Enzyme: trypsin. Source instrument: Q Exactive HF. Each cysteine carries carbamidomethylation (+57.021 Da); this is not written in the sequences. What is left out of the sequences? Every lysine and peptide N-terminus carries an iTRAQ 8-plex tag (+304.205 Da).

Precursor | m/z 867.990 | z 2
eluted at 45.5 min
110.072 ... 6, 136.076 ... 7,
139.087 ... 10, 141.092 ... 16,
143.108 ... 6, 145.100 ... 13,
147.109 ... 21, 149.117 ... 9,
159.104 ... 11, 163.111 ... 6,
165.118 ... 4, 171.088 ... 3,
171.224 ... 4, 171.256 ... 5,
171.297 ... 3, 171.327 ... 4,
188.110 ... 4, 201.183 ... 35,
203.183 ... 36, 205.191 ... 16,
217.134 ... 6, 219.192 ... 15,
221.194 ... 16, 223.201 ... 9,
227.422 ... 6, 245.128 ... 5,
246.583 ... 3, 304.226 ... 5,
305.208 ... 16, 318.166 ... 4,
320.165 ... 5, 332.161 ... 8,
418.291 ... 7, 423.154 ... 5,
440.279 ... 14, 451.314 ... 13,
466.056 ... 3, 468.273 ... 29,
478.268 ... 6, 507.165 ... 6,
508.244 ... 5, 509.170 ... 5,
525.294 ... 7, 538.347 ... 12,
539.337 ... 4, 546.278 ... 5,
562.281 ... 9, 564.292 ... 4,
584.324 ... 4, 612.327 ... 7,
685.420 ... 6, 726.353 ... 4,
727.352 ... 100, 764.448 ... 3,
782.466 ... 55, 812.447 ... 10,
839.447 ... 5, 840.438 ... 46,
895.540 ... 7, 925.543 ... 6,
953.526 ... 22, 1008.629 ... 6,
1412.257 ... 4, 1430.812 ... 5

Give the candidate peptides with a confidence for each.
YGSDIIPFSK
P(correct): 99%

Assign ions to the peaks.
y1 (451.314); y2 (538.347); y3 (685.420); y4 (782.466); y5 (895.540); y6 (1008.629); b1 (468.273); b2 (525.294); b3 (612.327); b4 (727.352); b5 (840.438); b6 (953.526); y4-18 (764.448); a1 (440.279); a3 (584.324); int PF-28 (217.134); int PF (245.128); int PFS (332.161); imm. Y (136.076)

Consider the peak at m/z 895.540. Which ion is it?
The signal at m/z 895.540 corresponds to y5, namely the last 5 residues (IPFSK), charge 1+.

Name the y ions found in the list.
y1, y2, y3, y4, y5 and y6.